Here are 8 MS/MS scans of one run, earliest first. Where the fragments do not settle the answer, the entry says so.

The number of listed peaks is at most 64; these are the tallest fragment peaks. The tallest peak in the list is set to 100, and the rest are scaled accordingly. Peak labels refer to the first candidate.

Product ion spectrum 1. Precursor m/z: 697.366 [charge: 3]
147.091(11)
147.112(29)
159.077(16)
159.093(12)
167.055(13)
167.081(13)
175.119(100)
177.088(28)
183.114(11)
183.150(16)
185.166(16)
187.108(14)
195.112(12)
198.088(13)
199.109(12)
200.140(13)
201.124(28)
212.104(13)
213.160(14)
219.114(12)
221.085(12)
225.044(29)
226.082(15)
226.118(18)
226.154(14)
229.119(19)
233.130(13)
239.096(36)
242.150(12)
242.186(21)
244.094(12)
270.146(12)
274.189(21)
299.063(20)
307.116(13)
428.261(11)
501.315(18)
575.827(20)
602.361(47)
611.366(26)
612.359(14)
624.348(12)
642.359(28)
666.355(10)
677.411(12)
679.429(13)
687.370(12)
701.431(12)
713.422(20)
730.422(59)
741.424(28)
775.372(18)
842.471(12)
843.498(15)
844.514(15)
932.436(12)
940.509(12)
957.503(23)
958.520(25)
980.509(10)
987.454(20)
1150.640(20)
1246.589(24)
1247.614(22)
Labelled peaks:
mz,ion
175.119,y1+
274.189,y2+
501.315,y4+
602.361,y5+
730.422,y6+
843.498,y7+
958.520,y8+
1247.614,y11+
642.359,b6+
741.424,b7+
842.471,b8+
957.503,b9+
1246.589,b12+
940.509,y8-H2O+
624.348,b6-H2O+
Candidates, best first:
1. VRDLGTVTDSSDIQTNIVR selected as M+1, probability 0.99

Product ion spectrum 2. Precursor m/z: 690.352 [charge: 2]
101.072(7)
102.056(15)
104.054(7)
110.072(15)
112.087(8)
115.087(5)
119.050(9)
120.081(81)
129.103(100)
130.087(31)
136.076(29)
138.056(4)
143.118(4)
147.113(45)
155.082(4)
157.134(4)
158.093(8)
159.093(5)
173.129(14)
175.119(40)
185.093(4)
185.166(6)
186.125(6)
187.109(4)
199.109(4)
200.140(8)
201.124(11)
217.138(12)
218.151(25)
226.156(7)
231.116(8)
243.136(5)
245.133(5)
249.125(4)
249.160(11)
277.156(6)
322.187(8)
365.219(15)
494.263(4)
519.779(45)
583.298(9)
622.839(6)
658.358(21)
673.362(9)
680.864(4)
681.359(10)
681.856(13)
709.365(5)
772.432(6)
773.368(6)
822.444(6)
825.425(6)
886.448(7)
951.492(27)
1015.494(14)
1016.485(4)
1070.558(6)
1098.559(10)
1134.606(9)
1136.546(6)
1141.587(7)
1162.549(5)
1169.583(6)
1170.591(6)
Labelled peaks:
mz,ion
147.113,y1+
218.151,y2+
365.219,y3+
494.263,y4+
773.368,b6+
886.448,b7+
1015.494,b8+
1162.549,b9+
129.103,y1-H2O+
130.087,y1-NH3+
200.140,y2-H2O+
201.124,y2-NH3+
709.365,b6-CH4SO+
822.444,b7-CH4SO+
951.492,b8-CH4SO+
1098.559,b9-CH4SO+
658.358,prec-CH4SO++
681.359,prec-H2O++
102.056,E immonium
104.054,M immonium
112.087,R-NH3 immonium
120.081,F immonium
681.856,prec-H2O++ iso1
Candidates, best first:
1. [Formyl]-M[Oxidation]NVREVLEFAK, probability 0.80

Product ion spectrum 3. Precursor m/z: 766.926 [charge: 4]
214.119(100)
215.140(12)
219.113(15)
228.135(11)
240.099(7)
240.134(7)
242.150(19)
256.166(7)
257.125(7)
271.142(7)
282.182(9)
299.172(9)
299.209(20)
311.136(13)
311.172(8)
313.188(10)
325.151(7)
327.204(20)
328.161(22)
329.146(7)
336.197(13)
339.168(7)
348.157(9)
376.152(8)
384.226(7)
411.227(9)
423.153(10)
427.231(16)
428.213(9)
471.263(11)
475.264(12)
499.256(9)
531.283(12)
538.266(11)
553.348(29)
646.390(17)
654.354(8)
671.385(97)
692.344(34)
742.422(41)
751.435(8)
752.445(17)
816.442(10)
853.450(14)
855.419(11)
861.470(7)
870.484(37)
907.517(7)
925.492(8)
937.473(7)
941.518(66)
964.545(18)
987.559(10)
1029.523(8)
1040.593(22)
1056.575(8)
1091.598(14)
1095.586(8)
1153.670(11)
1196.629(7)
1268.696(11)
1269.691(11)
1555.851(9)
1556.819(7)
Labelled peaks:
mz,ion
475.264,y4+
671.385,y6+
336.197,y6++
742.422,y7+
870.484,y8+
941.518,y9+
471.263,y9++
1040.593,y10+
1153.670,y11+
1268.696,y12+
1555.851,y15+
1091.598,y21++
214.119,b3+
327.204,b4+
654.354,b7+
853.450,y8-NH3+
427.231,y8-NH3++
299.209,a4+
228.135,int(QV)
242.150,int(LQ)
256.166,int(AAL)
257.125,int(QQ)
271.142,int(AQA)
299.172,int(QVA)
311.136,int(AQE-H2O)
313.188,int(ALQ)
328.161,int(QAQ)
329.146,int(AQE)
384.226,int(AALQ)
428.213,int(VAQE)
1269.691,y12+ iso1
Candidates, best first:
1. AAALQAQQVAQEAVKSTVDLVAQAPVGKDR selected as M+2, probability 0.85

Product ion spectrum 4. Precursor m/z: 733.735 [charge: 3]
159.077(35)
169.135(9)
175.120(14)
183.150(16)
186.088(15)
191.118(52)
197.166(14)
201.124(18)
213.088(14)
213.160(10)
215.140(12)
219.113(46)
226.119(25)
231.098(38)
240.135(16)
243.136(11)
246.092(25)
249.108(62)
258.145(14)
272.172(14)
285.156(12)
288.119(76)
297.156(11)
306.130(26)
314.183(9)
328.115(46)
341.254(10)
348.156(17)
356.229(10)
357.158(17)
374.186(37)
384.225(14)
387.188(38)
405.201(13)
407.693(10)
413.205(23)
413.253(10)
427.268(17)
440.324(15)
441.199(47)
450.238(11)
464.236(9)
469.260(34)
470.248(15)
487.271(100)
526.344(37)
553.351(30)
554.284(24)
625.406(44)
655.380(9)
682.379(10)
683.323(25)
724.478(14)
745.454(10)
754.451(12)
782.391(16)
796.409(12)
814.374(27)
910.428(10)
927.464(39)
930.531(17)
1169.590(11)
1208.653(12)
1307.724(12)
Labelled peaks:
mz,ion
249.108,y2+
306.130,y3+
405.201,y4+
745.454,y7+
930.531,y9+
246.092,b2+
374.186,b3+
487.271,b4+
814.374,b7+
407.693,b7++
927.464,b8+
464.236,b8++
1169.590,b10+
231.098,y2-H2O+
288.119,y3-H2O+
387.188,y4-H2O+
357.158,b3-NH3+
469.260,b4-H2O+
470.248,b4-NH3+
910.428,b8-NH3+
159.077,int(GT)
186.088,int(GQ)
213.088,int(PD)
213.160,int(LV)
215.140,int(IE-CO)
240.135,int(VGT-H2O)
243.136,int(IE)
258.145,int(VGT)
285.156,int(VGQ)
314.183,int(GQK)
328.115,int(PDD)
341.254,int(KLV)
356.229,int(NKL)
413.253,int(VGQK)
427.268,int(GQKL)
440.324,int(KLVV)
441.199,int(LPDD)
554.284,int(PDDII)
683.323,int(PDDIIE)
Candidates, best first:
1. MNKLPDDIIEVGQKLVVGTE selected as M+1, probability 0.99

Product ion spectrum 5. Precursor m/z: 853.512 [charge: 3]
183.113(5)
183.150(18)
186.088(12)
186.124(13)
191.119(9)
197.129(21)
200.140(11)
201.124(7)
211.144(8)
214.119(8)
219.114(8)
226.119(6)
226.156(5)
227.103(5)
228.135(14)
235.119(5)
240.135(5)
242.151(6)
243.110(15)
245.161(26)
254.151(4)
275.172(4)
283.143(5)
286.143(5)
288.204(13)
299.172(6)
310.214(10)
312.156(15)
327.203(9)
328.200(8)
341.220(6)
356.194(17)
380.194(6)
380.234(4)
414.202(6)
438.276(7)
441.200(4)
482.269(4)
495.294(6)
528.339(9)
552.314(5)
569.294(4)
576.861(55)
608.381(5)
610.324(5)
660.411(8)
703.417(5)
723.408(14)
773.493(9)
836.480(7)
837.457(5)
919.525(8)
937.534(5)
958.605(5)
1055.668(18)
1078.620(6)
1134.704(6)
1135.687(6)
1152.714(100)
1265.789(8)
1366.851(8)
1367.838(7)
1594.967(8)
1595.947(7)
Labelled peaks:
mz,ion
660.411,y6+
773.493,y7+
958.605,y9+
1055.668,y10+
528.339,y10++
1152.714,y11+
576.861,y11++
1265.789,y12+
1366.851,y13+
1594.967,y15+
228.135,b3+
356.194,b4+
552.314,b6+
328.200,y3-NH3+
1134.704,y11-H2O+
1135.687,y11-NH3+
200.140,a3+
183.150,int(IP-CO)
186.088,int(GQ)
186.124,int(GK)
197.129,int(PV)
211.144,int(IP)
226.119,int(QP)
242.151,int(LQ)
243.110,int(GGQ)
283.143,int(GQP)
286.143,int(GID)
299.172,int(LQG)
310.214,int(PVL)
341.220,int(VLQ)
380.234,int(PPGK)
414.202,int(QGID)
438.276,int(QPVL)
495.294,int(PVLQG)
608.381,int(PVLQGI)
Candidates, best first:
1. LGGQPVLQGIDLTIPPGKLTTIIGR selected as M+1, probability 0.90

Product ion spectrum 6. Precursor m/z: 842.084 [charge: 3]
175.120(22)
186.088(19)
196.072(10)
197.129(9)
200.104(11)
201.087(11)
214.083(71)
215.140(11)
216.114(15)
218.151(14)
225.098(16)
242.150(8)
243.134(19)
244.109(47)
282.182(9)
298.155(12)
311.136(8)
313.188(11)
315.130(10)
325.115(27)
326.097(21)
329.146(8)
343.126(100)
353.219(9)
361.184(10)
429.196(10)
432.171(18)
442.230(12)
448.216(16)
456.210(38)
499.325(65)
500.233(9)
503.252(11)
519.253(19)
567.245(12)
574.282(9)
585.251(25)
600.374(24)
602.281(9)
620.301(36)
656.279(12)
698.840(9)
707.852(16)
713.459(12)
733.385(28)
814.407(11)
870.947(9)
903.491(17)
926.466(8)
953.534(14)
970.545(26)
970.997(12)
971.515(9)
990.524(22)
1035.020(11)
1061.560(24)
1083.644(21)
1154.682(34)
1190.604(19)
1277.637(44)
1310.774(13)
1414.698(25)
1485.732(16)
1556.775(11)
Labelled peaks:
mz,ion
175.120,y1+
361.184,y3+
448.216,y4+
519.253,y5+
620.301,y6+
733.385,y7+
903.491,y9+
990.524,y10+
1061.560,y11+
1190.604,y12+
1277.637,y13+
1414.698,y14+
707.852,y14++
1485.732,y15+
1556.775,y16+
814.407,y17++
870.947,y18++
1035.020,y21++
214.083,b2+
343.126,b3+
456.210,b4+
585.251,b5+
698.840,y14-H2O++
926.466,y19-NH3++
196.072,b2-H2O+
325.115,b3-H2O+
326.097,b3-NH3+
567.245,b5-H2O+
186.088,a2+
315.130,a3+
197.129,int(LT-H2O)
200.104,int(AQ)
201.087,int(AE)
215.140,int(LT)
225.098,int(HS)
242.150,int(QL)
243.134,int(EL)
311.136,int(EAQ-H2O)
313.188,int(AQL)
329.146,int(EAQ)
442.230,int(LEAQ)
Candidates, best first:
1. [Formyl]-NAELEAQLAAAHSEASGLLTASGER, probability 0.90

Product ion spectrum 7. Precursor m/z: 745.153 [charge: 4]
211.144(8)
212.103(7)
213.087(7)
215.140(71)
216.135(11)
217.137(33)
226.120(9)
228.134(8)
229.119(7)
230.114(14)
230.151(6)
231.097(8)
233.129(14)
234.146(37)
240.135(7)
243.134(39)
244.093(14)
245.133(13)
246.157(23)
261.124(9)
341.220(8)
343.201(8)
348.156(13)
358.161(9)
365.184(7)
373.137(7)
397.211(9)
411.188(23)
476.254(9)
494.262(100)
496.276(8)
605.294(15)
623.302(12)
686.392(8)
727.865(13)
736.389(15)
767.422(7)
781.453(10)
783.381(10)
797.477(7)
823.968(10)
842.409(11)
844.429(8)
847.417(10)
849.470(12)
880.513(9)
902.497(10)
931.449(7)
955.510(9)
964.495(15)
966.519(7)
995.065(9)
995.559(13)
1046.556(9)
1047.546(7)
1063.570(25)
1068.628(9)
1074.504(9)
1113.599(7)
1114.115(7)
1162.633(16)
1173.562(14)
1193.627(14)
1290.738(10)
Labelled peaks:
mz,ion
234.146,y2+
397.211,y3+
494.262,y4+
623.302,y5+
736.389,y6+
849.470,y7+
964.495,y8+
1063.570,y9+
1162.633,y10+
1290.738,y11+
781.453,y14++
902.497,y16++
243.134,b2+
358.161,b3+
1074.504,b9+
1173.562,b10+
216.135,y2-H2O+
476.254,y4-H2O+
605.294,y5-H2O+
1046.556,y9-NH3+
215.140,a2+
213.087,int(ET-H2O)
229.119,int(EV)
230.151,int(TK)
231.097,int(ET)
233.129,int(PY-CO)
244.093,int(DQ)
261.124,int(PY)
348.156,int(PYS)
373.137,int(EDQ)
Candidates, best first:
1. LEDQETKTEVLETGIKVVDLLEPYSK selected as M+1, probability 0.99

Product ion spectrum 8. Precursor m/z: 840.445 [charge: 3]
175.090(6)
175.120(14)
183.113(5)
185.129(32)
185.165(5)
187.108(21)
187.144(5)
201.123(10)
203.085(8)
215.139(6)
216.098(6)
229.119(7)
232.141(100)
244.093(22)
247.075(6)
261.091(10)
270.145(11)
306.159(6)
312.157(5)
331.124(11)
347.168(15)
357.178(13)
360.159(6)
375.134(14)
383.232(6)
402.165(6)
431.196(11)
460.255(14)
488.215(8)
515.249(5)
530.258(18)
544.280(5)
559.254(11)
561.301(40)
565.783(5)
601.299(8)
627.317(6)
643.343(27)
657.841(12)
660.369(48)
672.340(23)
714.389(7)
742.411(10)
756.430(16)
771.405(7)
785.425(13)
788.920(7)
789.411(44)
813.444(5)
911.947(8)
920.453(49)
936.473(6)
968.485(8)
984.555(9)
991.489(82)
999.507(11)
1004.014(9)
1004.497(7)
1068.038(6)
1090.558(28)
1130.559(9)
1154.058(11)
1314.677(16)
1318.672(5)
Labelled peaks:
mz,ion
175.120,y1+
232.141,y2+
347.168,y3+
460.255,y4+
561.301,y5+
660.369,y6+
789.411,y7+
920.453,y8+
991.489,y9+
1090.558,y10+
1318.672,y12+
185.129,b2+
431.196,b4+
559.254,b5+
672.340,b6+
785.425,b7+
984.555,b9+
1314.677,b12+
657.841,b12++
714.389,b13++
643.343,y6-NH3+
771.405,y7-H2O+
175.090,int(AM-CO)
183.113,int(VT-H2O)
187.144,int(TL-CO)
201.123,int(VT)
203.085,int(AM)
215.139,int(TL)
216.098,int(SQ)
229.119,int(DL)
244.093,int(DQ)
247.075,int(MD)
261.091,int(ME)
331.124,int(SQD)
357.178,int(DQI)
360.159,int(LMD)
375.134,int(MDQ)
402.165,int(ASQD)
Candidates, best first:
1. ALMDQIIKASQDLVAMEVTLDGR selected as M+2, probability 0.99

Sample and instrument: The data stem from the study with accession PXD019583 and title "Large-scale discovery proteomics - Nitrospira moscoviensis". The sample was obtained from Nitrospira moscoviensis. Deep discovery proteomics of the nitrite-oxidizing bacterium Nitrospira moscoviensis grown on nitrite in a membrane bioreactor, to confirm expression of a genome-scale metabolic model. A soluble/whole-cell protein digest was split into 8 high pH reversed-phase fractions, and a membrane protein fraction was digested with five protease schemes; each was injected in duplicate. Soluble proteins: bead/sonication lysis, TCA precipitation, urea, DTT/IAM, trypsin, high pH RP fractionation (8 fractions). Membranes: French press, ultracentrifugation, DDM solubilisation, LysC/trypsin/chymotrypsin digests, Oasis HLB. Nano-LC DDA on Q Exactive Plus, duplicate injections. The sample: strain: M-1; genome: NZ_CP011801.1; material: cells; medium: NOB mineral salts medium with nitrite; setting: membrane bioreactor, steady state; extract: membrane protein fraction (DDM solubilised). Proteins were subjected to digestion with trypsin.